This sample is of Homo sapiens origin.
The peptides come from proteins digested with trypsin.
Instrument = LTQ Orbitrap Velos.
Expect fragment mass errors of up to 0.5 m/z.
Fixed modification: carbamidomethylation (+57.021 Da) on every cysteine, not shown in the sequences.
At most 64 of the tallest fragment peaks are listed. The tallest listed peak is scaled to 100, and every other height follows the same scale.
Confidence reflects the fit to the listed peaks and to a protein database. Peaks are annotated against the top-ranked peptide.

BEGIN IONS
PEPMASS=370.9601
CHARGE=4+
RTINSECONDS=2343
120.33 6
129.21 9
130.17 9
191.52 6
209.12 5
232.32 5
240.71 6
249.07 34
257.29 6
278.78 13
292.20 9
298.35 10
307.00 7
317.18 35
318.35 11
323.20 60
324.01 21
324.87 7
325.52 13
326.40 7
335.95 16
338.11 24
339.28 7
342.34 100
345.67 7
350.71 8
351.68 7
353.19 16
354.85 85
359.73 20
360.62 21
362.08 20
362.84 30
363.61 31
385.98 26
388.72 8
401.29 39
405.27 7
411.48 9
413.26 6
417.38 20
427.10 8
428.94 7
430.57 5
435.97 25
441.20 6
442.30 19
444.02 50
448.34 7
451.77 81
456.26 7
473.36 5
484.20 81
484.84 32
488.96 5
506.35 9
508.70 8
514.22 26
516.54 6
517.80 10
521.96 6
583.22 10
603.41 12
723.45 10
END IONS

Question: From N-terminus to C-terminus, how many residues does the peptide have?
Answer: The peptide is 12 residues long.

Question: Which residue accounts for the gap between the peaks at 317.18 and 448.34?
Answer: The two peaks differ by 131.16; this matches methionine (M), residue mass 131.04.

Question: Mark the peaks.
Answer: y3 = 317.18, y4 = 448.34, y5 2+ = 298.35, y6 = 723.45, y6 2+ = 362.08, y7 2+ = 435.97, y8 2+ = 484.20, y8 3+ = 323.20, b3 = 385.98, b4 = 514.22, b7 2+ = 444.02, b9 2+ or a5 = 583.22

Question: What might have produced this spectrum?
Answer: {"DRNKPFKFMLGK": "confident, 99%"}

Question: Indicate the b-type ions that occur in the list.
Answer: b3, b4 and b7.

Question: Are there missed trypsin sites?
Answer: 2, C-terminal to R2 and K7.

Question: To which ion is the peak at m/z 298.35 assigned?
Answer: That's y5 2+ at m/z 298.35, in other words the last 5 residues (FMLGK), charge 2+.

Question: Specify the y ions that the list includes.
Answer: y3, y4, y5, y6, y7 and y8.